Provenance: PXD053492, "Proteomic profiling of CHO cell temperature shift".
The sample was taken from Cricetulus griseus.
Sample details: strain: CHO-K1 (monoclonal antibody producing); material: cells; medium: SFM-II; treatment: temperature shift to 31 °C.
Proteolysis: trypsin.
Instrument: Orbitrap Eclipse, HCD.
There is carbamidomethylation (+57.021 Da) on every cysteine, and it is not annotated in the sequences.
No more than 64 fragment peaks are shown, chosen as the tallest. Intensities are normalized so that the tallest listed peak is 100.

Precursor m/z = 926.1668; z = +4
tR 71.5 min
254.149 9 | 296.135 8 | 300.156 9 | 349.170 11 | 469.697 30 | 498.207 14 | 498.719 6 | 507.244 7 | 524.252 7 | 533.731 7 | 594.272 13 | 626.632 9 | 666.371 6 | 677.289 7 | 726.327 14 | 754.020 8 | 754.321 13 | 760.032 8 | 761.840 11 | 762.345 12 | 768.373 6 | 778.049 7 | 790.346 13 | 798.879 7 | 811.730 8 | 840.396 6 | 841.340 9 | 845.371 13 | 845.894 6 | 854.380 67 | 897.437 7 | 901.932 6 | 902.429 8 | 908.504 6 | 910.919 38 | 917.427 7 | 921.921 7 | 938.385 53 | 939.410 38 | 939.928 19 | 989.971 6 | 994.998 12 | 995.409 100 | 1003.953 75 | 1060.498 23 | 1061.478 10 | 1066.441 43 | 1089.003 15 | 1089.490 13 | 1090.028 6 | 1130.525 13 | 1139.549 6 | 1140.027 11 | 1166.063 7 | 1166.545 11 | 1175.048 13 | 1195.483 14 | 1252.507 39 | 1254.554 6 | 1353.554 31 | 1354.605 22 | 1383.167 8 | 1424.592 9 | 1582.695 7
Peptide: GHTDLSSSLEHGTEAGQIGELGTATGEAGPSCSSASDK
Confidence: 0.99
Calculated monoisotopic mass: 3700.6395 Da; Error: -0.4 ppm; Matched intensity: 76%; Precursor neutral mass: 3700.638 Da; Residues whose order the peaks leave open: G1-T3, D4-L5, S6-E14, S31-C32, S34-A35, S36-K38
Fragment ions:
254.149 9 ? | 296.135 8 b3 | 300.156 9 int IGE | 349.170 11 y3 | 469.697 30 y9^2 | 498.207 14 y10^2 | 498.719 6 ? | 507.244 7 y5 | 524.252 7 b5 | 533.731 7 y11^2 | 594.272 13 y6 | 626.632 9 b19^3 | 666.371 6 ? | 677.289 7 y14^2 | 726.327 14 b14^2 | 754.020 8 ? | 754.321 13 y16-H2O^2 | 760.032 8 b23^3 | 761.840 11 b15^2 | 762.345 12 b15^2 M+1 | 768.373 6 ? | 778.049 7 ? | 790.346 13 b16^2 | 798.879 7 ? | 811.730 8 ? | 840.396 6 ? | 841.340 9 y8 | 845.371 13 b17-H2O^2 | 845.894 6 ? | 854.380 67 b17^2 | 897.437 7 ? | 901.932 6 b18-H2O^2 | 902.429 8 b18-H2O^2 M+1 | 908.504 6 ? | 910.919 38 b18^2 | 917.427 7 ? | 921.921 7 p-NH3^4 | 938.385 53 y9 | 939.410 38 ? | 939.928 19 ? | 989.971 6 ? | 994.998 12 ? | 995.409 100 y10 | 1003.953 75 b20^2 | 1060.498 23 b21^2 | 1061.478 10 ? | 1066.441 43 y11 | 1089.003 15 b22^2 | 1089.490 13 ? | 1090.028 6 ? | 1130.525 13 b23-H2O^2 | 1139.549 6 b23^2 | 1140.027 11 ? | 1166.063 7 b24-H2O^2 | 1166.545 11 b24-NH3^2 | 1175.048 13 b24^2 | 1195.483 14 y12 | 1252.507 39 y13 | 1254.554 6 ? | 1353.554 31 y14 | 1354.605 22 ? | 1383.167 8 ? | 1424.592 9 y15 | 1582.695 7 ?